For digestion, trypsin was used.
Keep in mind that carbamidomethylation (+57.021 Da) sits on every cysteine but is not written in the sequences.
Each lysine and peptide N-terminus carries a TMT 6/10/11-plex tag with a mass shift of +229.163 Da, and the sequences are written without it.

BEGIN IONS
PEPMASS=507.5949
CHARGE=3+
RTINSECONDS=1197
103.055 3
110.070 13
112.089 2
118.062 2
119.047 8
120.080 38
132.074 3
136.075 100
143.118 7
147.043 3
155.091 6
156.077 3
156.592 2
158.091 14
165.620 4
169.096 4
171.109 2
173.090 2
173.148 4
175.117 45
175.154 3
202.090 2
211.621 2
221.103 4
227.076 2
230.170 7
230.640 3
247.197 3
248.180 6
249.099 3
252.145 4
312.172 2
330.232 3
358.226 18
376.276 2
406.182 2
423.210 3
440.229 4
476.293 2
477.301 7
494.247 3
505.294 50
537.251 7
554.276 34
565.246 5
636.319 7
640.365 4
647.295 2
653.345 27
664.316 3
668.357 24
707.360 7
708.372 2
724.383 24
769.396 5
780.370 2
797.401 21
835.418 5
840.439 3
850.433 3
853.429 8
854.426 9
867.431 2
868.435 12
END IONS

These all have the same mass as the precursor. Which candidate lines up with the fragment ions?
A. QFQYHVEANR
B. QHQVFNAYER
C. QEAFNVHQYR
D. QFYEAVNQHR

D = QFYEAVNQHR.

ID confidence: 99%
Annotation: 175.117 [y1 +R]; 312.172 [y2 +H]; 156.592 [y2++]; 440.229 [y3 +Q]; 554.276 [y4 +N]; 653.345 [y5 +V]; 724.383 [y6 +A]; 853.429 [y7 +E]; 358.226 [b1 +Q]; 505.294 [b2 +F]; 668.357 [b3 +Y]; 797.401 [b4 +E]; 868.435 [b5 +A]; 158.091 [y1-NH3]; 423.210 [y3-NH3]; 537.251 [y4-NH3]; 636.319 [y5-NH3]; 707.360 [y6-NH3]; 835.418 [y7-H2O]; 780.370 [b4-NH3]; 850.433 [b5-H2O]; 330.232 [a1]; 477.301 [a2]; 640.365 [a3]; 840.439 [a5]; 110.070 [immonium H]; 120.080 [immonium F]; 136.075 [immonium Y]; 230.170 [cleaved tag]; 854.426 [y7 isotope]